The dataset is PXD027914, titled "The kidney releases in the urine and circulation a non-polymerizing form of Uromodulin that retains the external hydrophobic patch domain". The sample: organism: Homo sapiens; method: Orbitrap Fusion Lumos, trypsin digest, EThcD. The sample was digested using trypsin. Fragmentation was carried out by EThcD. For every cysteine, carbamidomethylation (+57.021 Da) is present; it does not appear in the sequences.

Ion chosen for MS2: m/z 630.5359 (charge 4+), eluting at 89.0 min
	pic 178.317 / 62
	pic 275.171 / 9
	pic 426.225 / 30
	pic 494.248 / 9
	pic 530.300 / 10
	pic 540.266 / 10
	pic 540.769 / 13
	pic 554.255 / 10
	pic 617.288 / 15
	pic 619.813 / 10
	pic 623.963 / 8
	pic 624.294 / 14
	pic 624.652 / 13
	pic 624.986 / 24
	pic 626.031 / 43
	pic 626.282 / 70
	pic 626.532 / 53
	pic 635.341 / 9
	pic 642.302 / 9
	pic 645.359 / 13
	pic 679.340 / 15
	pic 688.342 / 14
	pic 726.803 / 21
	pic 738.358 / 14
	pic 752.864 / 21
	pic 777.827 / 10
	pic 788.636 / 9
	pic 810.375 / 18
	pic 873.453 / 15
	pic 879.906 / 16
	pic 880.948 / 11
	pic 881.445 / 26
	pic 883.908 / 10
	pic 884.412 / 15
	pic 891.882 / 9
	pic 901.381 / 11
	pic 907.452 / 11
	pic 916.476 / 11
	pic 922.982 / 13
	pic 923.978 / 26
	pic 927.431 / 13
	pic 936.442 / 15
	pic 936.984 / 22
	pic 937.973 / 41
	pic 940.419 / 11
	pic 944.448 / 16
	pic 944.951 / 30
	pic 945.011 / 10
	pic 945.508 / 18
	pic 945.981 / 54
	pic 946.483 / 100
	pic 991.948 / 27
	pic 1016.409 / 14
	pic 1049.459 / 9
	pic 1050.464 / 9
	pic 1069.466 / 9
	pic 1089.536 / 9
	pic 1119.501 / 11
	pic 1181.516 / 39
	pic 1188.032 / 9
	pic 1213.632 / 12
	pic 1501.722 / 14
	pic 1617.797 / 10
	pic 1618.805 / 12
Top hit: EHMINLLDTPGHEDFSEDTYR (99%)
PTMs: none
Precursor error: +2.9 ppm
Backbone bonds with an ion: 13 of 20
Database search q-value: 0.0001
Observed mass: 2518.114 Da
Residues the ladder does not order: E1-N5, D8-T9, P10-G11, T19-Y20
Explained peaks:
y4+: 554.26
y12++: 726.80
z7+: 901.38
z8+: 1016.41
b6+: 738.36
b7++: 426.23
c5+: 642.30
c11++: 619.81
c12++: 688.34
c13++: 752.86
c14++: 810.38
c15++: 883.91
c16++: 927.43
c17++: 991.95
c18++: 1049.46
c20++: 1181.52
prec-H2O++++: 626.03
prec-NH3++++: 626.28
prec-NH3++++ iso1: 626.53
c15++ iso1: 884.41